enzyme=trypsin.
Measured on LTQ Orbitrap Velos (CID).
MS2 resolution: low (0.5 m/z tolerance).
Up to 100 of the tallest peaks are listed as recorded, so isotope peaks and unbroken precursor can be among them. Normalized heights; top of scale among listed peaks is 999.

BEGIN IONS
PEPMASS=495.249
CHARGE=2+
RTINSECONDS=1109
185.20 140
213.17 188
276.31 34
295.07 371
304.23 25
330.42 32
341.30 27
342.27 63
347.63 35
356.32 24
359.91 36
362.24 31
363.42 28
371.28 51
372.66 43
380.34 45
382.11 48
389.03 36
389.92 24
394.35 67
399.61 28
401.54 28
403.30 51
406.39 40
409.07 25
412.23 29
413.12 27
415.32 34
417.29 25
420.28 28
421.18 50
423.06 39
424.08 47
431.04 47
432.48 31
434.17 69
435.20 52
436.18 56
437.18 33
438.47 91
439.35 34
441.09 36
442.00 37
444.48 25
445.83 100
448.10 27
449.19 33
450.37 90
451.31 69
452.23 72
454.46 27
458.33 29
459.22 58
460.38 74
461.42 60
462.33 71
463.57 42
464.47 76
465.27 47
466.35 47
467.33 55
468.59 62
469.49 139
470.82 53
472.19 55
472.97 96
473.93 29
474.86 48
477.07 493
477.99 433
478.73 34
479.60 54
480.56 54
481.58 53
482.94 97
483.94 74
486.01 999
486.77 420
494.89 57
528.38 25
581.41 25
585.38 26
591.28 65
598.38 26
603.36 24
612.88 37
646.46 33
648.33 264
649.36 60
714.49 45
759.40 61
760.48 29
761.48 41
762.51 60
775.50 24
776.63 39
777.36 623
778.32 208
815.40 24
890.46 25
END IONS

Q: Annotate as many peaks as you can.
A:
| m/z | ion |
|---|---|
| 462.33 | y4 |
| 591.28 | y5 +E |
| 648.33 | y6 +G |
| 777.36 | y7 +E |
| 890.46 | y8 +L |
| 445.83 | y8(2+) |
| 213.17 | b2 +VL |
| 342.27 | b3 +E |
| 528.38 | b5 +GE |
| 815.40 | b8 +DAT |
| 185.20 | a2 |
| 486.01 | prec-H2O(2+) |
| 649.36 | y6 iso1 |
| 778.32 | y7 iso1 |

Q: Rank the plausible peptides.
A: VLEGEDATR (prob. 0.99)

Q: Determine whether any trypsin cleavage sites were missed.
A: No missed sites.

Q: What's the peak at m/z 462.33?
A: The peak at m/z 462.33 is assigned to y4, which represents the last 4 residues (DATR), charge 1+.

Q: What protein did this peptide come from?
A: Iron ABC transporter substrate-binding protein (JK351_10040, A0A8T5CF08), residues 231 to 239 (shared; other genes: 1).